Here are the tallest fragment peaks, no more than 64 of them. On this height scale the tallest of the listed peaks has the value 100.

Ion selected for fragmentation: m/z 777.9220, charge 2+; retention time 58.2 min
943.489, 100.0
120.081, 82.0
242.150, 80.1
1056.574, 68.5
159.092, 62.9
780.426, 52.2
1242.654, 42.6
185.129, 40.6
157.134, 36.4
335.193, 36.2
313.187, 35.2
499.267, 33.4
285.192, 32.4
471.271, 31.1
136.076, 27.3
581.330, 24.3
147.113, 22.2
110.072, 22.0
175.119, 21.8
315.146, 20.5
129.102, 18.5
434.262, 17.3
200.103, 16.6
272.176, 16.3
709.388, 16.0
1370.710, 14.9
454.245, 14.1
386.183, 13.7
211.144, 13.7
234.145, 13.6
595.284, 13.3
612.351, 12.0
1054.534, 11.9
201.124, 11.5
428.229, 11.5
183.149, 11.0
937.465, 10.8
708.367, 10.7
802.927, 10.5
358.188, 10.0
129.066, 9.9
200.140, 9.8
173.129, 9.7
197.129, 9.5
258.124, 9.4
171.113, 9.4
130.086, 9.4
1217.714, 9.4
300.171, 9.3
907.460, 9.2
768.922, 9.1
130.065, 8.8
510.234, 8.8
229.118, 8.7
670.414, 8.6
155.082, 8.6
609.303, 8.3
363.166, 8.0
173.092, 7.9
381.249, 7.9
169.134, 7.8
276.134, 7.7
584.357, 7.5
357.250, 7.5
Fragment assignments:
- y1 +K, 147.113
- y2 +S, 234.145
- y3 +T, 335.193
- y4 +V, 434.262
- y5 +F, 581.330
- y6 +Q, 709.388
- y7 +A, 780.426
- y8 +Y, 943.489
- y9 +L, 1056.574
- y10 +W, 1242.654
- y12 +GA, 1370.710
- b2 +LA, 185.129
- b3 +G, 242.150
- b4 +A, 313.187
- b5 +W, 499.267
- b6 +L, 612.351
- y1-H2O, 129.102
- y1-NH3, 130.086
- a2, 157.134
- a4, 285.192
- a5, 471.271
- a6, 584.357
- prec-H2O(2+), 768.922
- internal-AG, 129.066
- internal-VT-CO, 173.129
- internal-AQ, 200.103
- internal-VT, 201.124
- internal-AW, 258.124
- internal-WL-CO, 272.176
- internal-QF, 276.134
- internal-WL, 300.171
- internal-GAW, 315.146
- internal-YAQ, 363.166
- internal-AGAW, 386.183
- internal-GAWL, 428.229
- internal-YAQF, 510.234
- Imm-F, 120.081
- Imm-Y, 136.076
- Imm-W, 159.092
Candidate peptides: {"LAGAWLYAQFVTSK": 0.99}
Modifications: none; Monoisotopic mass: 1553.8242 Da; Precursor mass error: +3.4 ppm; Intensity explained: 80%; Cleavages seen: 12 of 13; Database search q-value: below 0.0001; Measured neutral mass: 1553.829 Da

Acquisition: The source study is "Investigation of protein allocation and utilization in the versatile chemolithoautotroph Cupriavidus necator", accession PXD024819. Sampled organism(s): Cupriavidus necator H16. Digest: trypsin. The measurements used Q Exactive HF as the mass spectrometer and HCD for fragmentation.